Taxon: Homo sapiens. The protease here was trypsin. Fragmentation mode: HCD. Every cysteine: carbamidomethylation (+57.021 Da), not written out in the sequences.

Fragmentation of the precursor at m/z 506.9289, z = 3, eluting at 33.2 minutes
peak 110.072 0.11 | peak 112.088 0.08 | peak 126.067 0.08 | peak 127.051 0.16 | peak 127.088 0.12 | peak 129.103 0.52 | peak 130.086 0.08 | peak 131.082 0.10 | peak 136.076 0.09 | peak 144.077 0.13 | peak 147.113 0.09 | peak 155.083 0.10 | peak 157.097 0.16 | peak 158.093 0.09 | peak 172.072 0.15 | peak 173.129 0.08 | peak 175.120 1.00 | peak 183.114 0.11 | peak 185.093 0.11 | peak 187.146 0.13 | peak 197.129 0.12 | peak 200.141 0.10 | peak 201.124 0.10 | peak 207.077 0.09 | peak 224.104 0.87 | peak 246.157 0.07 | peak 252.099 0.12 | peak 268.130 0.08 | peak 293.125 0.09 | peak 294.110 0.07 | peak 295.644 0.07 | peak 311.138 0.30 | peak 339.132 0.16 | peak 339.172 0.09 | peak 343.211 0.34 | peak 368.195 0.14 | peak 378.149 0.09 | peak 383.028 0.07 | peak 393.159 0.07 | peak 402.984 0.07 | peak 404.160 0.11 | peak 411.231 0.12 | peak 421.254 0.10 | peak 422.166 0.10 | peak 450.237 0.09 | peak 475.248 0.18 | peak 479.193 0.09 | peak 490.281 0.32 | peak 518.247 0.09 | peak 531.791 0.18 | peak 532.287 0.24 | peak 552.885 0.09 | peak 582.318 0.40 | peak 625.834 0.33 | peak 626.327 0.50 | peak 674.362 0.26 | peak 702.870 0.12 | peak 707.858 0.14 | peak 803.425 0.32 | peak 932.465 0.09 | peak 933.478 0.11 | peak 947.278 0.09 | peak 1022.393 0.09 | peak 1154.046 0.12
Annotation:
175.120 → y1
246.157 → y2
343.211 → y3
490.281 → y4
475.248 → y8^2+
531.791 → y9^2+
582.318 → y10^2+
625.834 → y11^2+
674.362 → y12^2+
702.870 → y13^2+
172.072 → b2
158.093 → y1-NH3
803.425 → y7-NH3
932.465 → y8-NH3
252.099 → b3-NH3
339.132 → b4-NH3
144.077 → a2
112.088 → Imm-R-NH3
Possible peptides:
- NGPSTLESSRFPAR (confidence 99%)
Modified residues: none; Explained intensity: 40%; Protein: Cell cycle checkpoint protein RAD17 (RAD17, O75943); Position in protein: 51-64; Measured neutral mass: 1517.765 Da; Order taken from the database: E7-R10